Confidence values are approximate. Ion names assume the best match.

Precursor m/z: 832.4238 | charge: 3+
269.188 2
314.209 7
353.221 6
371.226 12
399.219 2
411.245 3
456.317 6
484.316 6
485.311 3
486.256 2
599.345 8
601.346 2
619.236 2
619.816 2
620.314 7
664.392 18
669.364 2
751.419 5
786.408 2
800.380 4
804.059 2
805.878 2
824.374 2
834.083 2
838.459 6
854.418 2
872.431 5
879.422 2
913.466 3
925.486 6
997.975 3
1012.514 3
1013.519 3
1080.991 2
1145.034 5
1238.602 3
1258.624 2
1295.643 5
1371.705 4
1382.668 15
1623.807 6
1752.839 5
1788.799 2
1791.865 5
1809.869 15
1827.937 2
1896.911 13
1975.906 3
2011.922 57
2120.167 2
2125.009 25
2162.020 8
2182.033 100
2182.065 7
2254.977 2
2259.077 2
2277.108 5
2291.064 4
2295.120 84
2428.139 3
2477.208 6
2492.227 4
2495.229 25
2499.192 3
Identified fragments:
ion	m/z
b3	314.209
b4-H2O	353.221
b4	371.226
y3	411.245
a5	456.317
b5	484.316
b6	599.345
y12++	619.816
y6	664.392
y7	751.419
y8	838.459
b9-H2O	854.418
b9	872.431
y9	925.486
y20-NH3++	997.975
y10	1012.514
y10 isotope	1013.519
y12	1238.602
y13	1295.643
y14	1382.668
y16	1623.807
y17	1752.839
y18-H2O	1791.865
y18	1809.869
y19	1896.911
y20	2011.922
y21	2125.009
y22	2182.033
y23-H2O	2277.108
y23	2295.120
p	2495.229
Proposed peptide: SLLGLDSGELQSGPESSSSPGVHVR
Estimated confidence: 99%
Calculated mass: 2494.2300 Da
Error: +7.9 ppm
Explained intensity: 82%
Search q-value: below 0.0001
From protein: Tuberin (TSC2, P49815)
Observed mass: 2494.250 Da

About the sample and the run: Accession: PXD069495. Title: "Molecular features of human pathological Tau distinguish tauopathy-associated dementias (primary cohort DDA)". The biological source of the sample is Homo sapiens. The sample: material: cerebral cortex; clinical group: chronic traumatic encephalopathy; extract: sarkosyl-insoluble fraction. Proteins were cut into peptides with trypsin. The instrument was timsTOF Pro.